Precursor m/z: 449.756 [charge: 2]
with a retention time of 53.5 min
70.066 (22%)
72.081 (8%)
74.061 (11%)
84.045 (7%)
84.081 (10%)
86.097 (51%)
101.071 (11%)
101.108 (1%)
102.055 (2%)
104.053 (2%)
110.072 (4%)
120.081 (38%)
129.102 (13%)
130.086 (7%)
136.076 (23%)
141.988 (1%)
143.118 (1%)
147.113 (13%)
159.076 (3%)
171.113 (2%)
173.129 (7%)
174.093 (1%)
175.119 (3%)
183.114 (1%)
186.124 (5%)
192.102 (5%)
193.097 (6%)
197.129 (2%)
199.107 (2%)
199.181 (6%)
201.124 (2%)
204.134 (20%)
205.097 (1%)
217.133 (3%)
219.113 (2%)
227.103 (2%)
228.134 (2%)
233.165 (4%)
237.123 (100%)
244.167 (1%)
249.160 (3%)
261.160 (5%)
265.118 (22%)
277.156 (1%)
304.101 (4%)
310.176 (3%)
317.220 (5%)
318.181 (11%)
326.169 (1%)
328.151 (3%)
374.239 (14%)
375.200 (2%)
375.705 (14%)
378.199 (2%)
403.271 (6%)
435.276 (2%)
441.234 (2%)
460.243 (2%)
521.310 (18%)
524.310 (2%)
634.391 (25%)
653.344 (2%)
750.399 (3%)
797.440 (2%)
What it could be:
1) TYIFGIGK (99%)
PTMs: none; Elemental formula: C44H67N9O11; Calculated mass: 897.4960 Da; Intensity explained: 73%; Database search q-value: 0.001; Protein: Small ribosomal subunit protein uS13 (rpsM, A0A223V2K8); Position in protein: 20-27; Measured neutral mass: 897.497 Da; Specificity: one end was not made by the enzyme
Explained peaks: y1 = 147.113, y2 = 204.134, y3 = 317.220, y4 = 374.239, y5 = 521.310, y5++ = 261.160, y6 = 634.391, b2 = 265.118, b3 = 378.199, y1-H2O = 129.102, y1-NH3 = 130.086, y2-H2O = 186.124, a1 = 74.061, a2 = 237.123, internal GI-CO = 143.118, internal GI = 171.113, internal FG = 205.097, internal GIG = 228.134, internal YI-CO = 249.160, internal YI = 277.156, internal IFG = 318.181, internal FGIG = 375.200, Imm-K-NH3 = 84.081, Imm-L/I = 86.097, Imm-K = 101.108, Imm-F = 120.081, Imm-Y = 136.076

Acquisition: The sample was sourced from Maribacter sp. MAR_2009_72. Conditions of this sample: strain: MAR_2009_72 (DSM 29384); material: cells; medium: HaHa_100V with 0.3 g/L casamino acids; treatment: galactose; dose: 2 g/L; time: harvest at OD600 0.25. Protease used: trypsin. The instrument was Q Exactive HF, and the fragmentation method was HCD.